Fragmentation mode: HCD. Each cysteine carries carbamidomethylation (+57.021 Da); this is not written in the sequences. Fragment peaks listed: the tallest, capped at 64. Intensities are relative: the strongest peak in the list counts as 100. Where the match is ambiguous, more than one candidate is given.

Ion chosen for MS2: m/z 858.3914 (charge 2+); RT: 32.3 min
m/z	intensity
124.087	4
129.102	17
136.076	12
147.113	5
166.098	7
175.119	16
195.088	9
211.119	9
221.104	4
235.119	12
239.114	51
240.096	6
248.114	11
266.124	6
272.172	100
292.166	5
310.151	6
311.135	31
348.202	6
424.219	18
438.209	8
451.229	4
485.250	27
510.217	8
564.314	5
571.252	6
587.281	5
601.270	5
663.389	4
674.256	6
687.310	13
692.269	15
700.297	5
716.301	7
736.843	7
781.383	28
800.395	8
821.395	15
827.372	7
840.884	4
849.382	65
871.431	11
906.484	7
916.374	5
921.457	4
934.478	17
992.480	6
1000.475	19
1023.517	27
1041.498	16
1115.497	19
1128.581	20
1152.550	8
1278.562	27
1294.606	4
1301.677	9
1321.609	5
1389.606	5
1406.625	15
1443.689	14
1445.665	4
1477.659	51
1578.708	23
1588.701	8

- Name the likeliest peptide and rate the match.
  HTAQYDEAISDYFR
Reliability: 0.90

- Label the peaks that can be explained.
  175.119 → y(1)+
485.250 → y(3)+
687.310 → y(5)+
800.395 → y(6)+
871.431 → y(7)+
1000.475 → y(8)+
1115.497 → y(9)+
1278.562 → y(10)+
1406.625 → y(11)+
1477.659 → y(12)+
1578.708 → y(13)+
239.114 → b(2)+
310.151 → b(3)+
438.209 → b(4)+
601.270 → b(5)+
716.301 → b(6)+
916.374 → b(8)+
1389.606 → y(11)-NH3+
221.104 → b(2)-H2O+
211.119 → a(2)+
849.382 → precursor-H2O++
136.076 → Imm-Y

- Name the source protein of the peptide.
  Bifunctional purine biosynthesis protein ATIC (ATIC, P31939), residues 181 to 194.

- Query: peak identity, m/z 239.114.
  The peak at m/z 239.114 is b(2)+: the first 2 residues (HT), charge 1+.

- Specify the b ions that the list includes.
  b2, b3, b4, b5, b6 and b8.